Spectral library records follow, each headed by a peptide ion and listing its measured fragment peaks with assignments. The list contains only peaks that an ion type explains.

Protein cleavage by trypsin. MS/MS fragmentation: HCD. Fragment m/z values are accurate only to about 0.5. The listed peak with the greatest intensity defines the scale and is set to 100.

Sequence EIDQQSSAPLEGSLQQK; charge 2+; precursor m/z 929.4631
(147.12,5) [y1]
(215.13,22) [a2]
(225.13,11) [b2-H2O]
(243.17,8) [b2]
(275.20,11) [y2]
(340.21,25) [b3-H2O]
(385.32,16) [y3-H2O]
(403.26,8) [y3]
(468.26,10) [b4-H2O]
(486.26,7) [b4]
(516.34,10) [y4]
(579.35,11) [y11++]
(596.30,6) [b5-H2O]
(603.37,6) [y5]
(660.41,27) [y6]
(661.40,11) [y6 iso1]
(683.31,5) [b6-H2O]
(789.55,16) [y7]
(790.56,5) [y7 iso1]
(981.57,5) [y9-H2O]
(982.67,14) [y9-NH3]
(983.68,5) [y9-NH3 iso1]
(999.68,100) [y9]
(1000.66,44) [y9 iso1]
(1070.69,18) [y10]
(1071.76,10) [y10 iso1]
(1157.76,17) [y11]
(1158.82,7) [y11 iso1]
(1244.81,18) [y12]
(1245.82,13) [y12 iso1]
(1355.89,7) [y13-NH3]
Confidence: 99%

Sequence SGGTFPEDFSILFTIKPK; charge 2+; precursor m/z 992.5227
(145.00,18) [b2]
(184.16,22) [b3-H2O]
(227.15,22) [y2-NH3]
(244.14,63) [y2]
(275.23,19) [a4]
(285.20,100) [b4-H2O]
(303.16,41) [b4]
(372.31,44) [y3]
(422.17,23) [a5]
(450.12,19) [b5]
(586.45,27) [y5]
(733.46,34) [y6]
(1046.68,29) [y9]
(1047.61,20) [y9 iso1]
(1193.80,36) [y10]
(1535.06,66) [y13]
(1536.05,55) [y13 iso1]
Confidence: 99%